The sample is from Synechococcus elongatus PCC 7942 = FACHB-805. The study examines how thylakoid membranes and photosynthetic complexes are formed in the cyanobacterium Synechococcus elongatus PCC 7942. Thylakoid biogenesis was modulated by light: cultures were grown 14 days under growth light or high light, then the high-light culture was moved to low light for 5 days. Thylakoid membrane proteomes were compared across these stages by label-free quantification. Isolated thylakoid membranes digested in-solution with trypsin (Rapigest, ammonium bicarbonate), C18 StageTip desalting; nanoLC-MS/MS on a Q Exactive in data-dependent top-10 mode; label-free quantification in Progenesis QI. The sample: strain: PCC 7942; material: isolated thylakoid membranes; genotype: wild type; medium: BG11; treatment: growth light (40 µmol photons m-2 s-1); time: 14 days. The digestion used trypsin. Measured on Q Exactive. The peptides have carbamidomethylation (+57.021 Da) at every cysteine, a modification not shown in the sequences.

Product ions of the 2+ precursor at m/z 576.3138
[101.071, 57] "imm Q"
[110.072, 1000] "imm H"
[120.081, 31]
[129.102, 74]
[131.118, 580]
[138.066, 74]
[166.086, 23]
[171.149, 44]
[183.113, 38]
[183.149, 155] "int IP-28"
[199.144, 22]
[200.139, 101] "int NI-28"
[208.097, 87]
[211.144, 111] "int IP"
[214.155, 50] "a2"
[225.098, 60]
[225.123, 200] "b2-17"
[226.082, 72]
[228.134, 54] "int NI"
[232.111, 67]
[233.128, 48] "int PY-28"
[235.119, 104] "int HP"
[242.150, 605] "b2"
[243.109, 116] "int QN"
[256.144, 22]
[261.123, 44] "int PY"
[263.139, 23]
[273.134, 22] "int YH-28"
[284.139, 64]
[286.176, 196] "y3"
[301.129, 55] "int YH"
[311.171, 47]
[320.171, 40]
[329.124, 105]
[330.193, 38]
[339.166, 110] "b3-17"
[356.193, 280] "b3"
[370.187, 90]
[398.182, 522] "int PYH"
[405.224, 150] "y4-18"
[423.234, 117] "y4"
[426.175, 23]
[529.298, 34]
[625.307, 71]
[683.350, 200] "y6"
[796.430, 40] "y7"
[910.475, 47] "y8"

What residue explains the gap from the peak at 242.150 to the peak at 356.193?
For a gap of 114.043, the match is asparagine (N), with residue mass 114.043.

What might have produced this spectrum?
LQNIPYHPLG - 99%

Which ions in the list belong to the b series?
b2 and b3.